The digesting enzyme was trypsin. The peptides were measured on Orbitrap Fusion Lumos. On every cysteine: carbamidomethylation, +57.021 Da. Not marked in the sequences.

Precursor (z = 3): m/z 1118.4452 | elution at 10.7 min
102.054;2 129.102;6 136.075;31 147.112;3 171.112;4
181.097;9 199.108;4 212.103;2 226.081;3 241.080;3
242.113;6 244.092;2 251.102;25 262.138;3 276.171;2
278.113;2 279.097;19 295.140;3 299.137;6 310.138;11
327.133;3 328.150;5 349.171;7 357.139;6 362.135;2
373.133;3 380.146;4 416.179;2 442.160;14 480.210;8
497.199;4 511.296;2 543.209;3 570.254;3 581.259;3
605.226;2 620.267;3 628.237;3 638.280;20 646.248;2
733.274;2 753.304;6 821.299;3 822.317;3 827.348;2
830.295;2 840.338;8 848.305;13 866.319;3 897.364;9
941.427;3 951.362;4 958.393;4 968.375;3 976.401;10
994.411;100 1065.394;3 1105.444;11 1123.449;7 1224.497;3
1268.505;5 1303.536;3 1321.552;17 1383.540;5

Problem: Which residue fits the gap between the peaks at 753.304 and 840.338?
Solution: For a gap of 87.034, the match is serine (S), with residue mass 87.032.

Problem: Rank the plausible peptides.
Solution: DYYYDTFKGDDYNEENPTEPGSDGTMSDK (confidence 99%)

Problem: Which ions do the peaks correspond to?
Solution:
- 102.05: imm(E)
- 129.10: y1-H2O
- 136.08: imm(Y)
- 147.11: y1
- 171.11: internal PT-CO
- 181.10: internal PT-H2O
- 199.11: internal PT
- 212.10: internal NP
- 226.08: internal NE-H2O
- 242.11: internal PGS
- 244.09: internal NE
- 251.10: a2
- 262.14: y2
- 276.17: internal FK
- 278.11: internal YN
- 279.10: b2
- 299.14: internal YY-CO
- 310.14: internal PTE-H2O
- 327.13: internal YY
- 328.15: internal PTE
- 349.17: y3
- 357.14: internal PGSD
- 362.14: internal YDT-H2O
- 373.13: internal NEE
- 380.15: internal YDT
- 416.18: internal KGDD
- 442.16: b3
- 480.21: y4
- 543.21: internal YYDT
- 581.26: y5
- 605.23: b4
- 620.27: y6-H2O
- 638.28: y6
- 753.30: y7
- 821.30: b6
- 822.32: y8-H2O
- 840.34: y8
- 897.36: y9
- 951.36: b15-NH3^2
- 968.38: b7
- 976.40: y10-H2O
- 994.41: y10
- 1105.44: y11-H2O
- 1123.45: y11
- 1224.50: y12
- 1268.51: b10
- 1303.54: y13-H2O
- 1321.55: y13
- 1383.54: b11

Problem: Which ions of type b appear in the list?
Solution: b2, b3, b4, b6, b7, b10 and b11.

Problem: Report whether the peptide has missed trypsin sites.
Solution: 1; cleavage was missed after K8.

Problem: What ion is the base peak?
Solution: The peak at m/z 994.411 is the ion y10, which here means the last 10 residues (PGSDGTMSDK), charge 1+.